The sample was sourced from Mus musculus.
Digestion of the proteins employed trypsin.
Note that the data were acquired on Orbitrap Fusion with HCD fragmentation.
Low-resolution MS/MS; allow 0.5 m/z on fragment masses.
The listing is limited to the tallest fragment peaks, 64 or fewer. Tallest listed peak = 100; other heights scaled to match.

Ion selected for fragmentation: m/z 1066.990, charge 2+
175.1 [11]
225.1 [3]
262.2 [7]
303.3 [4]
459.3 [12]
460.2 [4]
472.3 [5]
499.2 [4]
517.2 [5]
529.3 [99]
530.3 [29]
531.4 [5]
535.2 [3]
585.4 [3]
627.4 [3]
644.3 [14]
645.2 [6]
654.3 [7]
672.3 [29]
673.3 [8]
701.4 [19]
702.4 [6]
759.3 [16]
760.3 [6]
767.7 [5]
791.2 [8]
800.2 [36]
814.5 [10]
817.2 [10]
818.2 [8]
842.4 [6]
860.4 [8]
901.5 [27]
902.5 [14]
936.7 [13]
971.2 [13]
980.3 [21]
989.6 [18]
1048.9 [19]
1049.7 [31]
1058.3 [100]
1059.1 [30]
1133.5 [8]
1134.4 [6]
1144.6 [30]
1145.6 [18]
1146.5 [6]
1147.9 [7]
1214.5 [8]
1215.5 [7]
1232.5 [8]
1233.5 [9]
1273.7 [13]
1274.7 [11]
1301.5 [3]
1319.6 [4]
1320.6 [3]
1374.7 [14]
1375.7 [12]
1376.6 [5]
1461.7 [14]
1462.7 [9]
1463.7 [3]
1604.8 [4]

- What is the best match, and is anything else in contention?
  SSSGSEHSTEGSVSLGDGPLSR
Conf.: 99%

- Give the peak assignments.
  m/z 175.1: y1 or b2
m/z 472.3: y4
m/z 517.2: b6-18
m/z 529.3: y5
m/z 530.3: y5 M+1
m/z 535.2: b6
m/z 627.4: y6-17
m/z 644.3: y6
m/z 645.2: y6 M+1
m/z 654.3: b7-18
m/z 672.3: b7
m/z 673.3: b7 M+1
m/z 701.4: y7
m/z 702.4: y7 M+1
m/z 759.3: b8
m/z 760.3: b8 M+1
m/z 800.2: y16(2+)
m/z 814.5: y8
m/z 842.4: b9-18
m/z 860.4: b9
m/z 901.5: y9
m/z 902.5: y9 M+1
m/z 936.7: y19(2+) or b20(2+)
m/z 980.3: y20(2+) or b21(2+)
m/z 989.6: b10
m/z 1058.3: prec-18(2+)
m/z 1133.5: b12
m/z 1134.4: b12 M+1
m/z 1144.6: y12
m/z 1145.6: y12 M+1
m/z 1214.5: b13-18
m/z 1232.5: b13
m/z 1273.7: y13
m/z 1274.7: y13 M+1
m/z 1301.5: b14-18
m/z 1319.6: b14
m/z 1320.6: b14 M+1
m/z 1374.7: y14
m/z 1375.7: y14 M+1
m/z 1461.7: y15
m/z 1462.7: y15 M+1
m/z 1604.8: b17